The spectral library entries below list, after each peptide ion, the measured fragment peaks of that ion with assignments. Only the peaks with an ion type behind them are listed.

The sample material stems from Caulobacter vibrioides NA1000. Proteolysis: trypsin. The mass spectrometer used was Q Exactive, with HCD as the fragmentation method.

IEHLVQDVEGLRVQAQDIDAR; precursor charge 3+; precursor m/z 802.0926
246.156/999 "y2";
956.499/853 "y17^2+";
380.193/779 "b3";
721.383/620 "y19^3+";
1013.037/596 "y18^2+";
906.962/560 "y16^2+";
493.277/353 "b4";
785.422/229 "y14^2+";
251.150/224 "internal-HL";
592.346/193 "b5";
474.269/191 "y4";
842.936/170 "y15^2+";
1081.565/170 "y19^2+";
898.462/150 "y16-18^2+ M+1";
175.119/138 "y1";
671.366/127 "y12^2+";
1666.837/124 "y15-18";
1080.064/120 "b19^2+";
362.182/110 "b3-18";
465.282/106 "a4";
223.155/92 "internal-HL-28";
267.108/91 "internal-EH";
215.139/79 "a2";
479.263/75 "internal-EHLV";
897.957/74 "y16-18^2+";
835.422/73 "b7";
200.103/72 "internal-QA";
735.891/64 "y13^2+";
720.400/42 "b6";
1072.557/37 "y19-18^2+";
350.218/36 "internal-HLV";
243.134/33 "b2";
1551.812/32 "y14-18";
1063.533/31 "b9"
Confidence in the match: 98%

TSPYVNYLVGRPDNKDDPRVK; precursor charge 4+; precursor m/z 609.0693
499.335/999 "y4";
562.299/368 "y19^4+ M+1";
562.049/256 "y19^4+";
749.398/143 "y19^3+ M+1";
637.302/143 "internal-PYVNY";
748.402/128 "y13^2+";
189.087/122 "b2";
804.946/101 "y14^2+";
750.383/93 "internal-PYVNYL";
943.499/89 "y16^2+";
250.171/85 "y4^2+";
662.357/77 "y17^3+";
486.267/74 "y8^2+";
698.867/72 "y12^2+";
886.977/63 "y15^2+ M+1";
749.061/63 "y19^3+";
993.530/59 "y17^2+ M+1";
474.235/58 "internal-PYVN";
360.191/56 "internal-PYV";
377.182/47 "internal-YVN";
886.475/47 "y15^2+";
993.031/40 "y17^2+";
716.711/37 "y18^3+";
729.392/35 "y6";
614.362/33 "y5";
1074.556/31 "y18^2+";
391.196/30 "internal-NYL";
473.198/25 "internal-DNKD";
591.317/24 "y15^3+";
482.310/23 "y4-17"
Confidence in the match: 99%

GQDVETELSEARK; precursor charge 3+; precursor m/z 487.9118
129.102/999 "y1-18";
186.087/518 "b2";
590.328/427 "y5";
169.060/399 "b2-17";
130.086/396 "y1-17";
147.112/329 "y1";
102.055/319 "Imm-E";
639.322/234 "y11^2+ M+1";
703.411/232 "y6";
638.819/228 "y11^2+";
531.773/210 "y9^2+";
158.092/183 "a2";
933.493/156 "y8";
522.769/150 "y9-18^2+";
832.447/136 "y7";
284.085/127 "b3-17";
101.071/118 "Imm-Q";
503.291/113 "y4";
694.338/110 "y12-17^2+";
301.114/108 "b3";
303.211/104 "y2";
112.087/102 "Imm-R-17";
581.310/59 "y10^2+";
374.249/59 "y3";
1062.531/55 "y9";
426.213/53 "y11^3+";
344.143/49 "internal-DVE";
295.667/47 "y5^2+"
Confidence in the match: 99%

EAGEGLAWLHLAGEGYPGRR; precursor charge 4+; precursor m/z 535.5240
606.814/999 "y11^2+";
663.357/780 "y12^2+";
791.912/557 "y14^2+";
528.280/529 "y14^3+";
538.287/473 "y10^2+";
585.315/387 "y16^3+ M+1";
756.894/381 "y13^2+ M+1";
244.093/374 "internal-GEG";
756.395/372 "y13^2+";
481.743/327 "y9^2+";
504.601/317 "y13^3+";
404.880/312 "y11^3+";
183.077/310 "b2-18";
584.983/309 "y16^3+";
159.091/280 "Imm-W";
173.092/260 "a2";
442.574/259 "y12^3+";
353.192/212 "y6^2+";
175.119/179 "y1";
876.972/174 "y16^2+";
485.295/81 "y4";
243.150/80 "y4^2+";
426.161/70 "b5-18";
468.270/61 "y4-17";
598.306/52 "y11-17^2+";
428.229/49 "internal-GLAW";
796.366/49 "b8-18";
242.150/47 "internal-GLA";
369.140/44 "b4-18"
Confidence in the match: 99%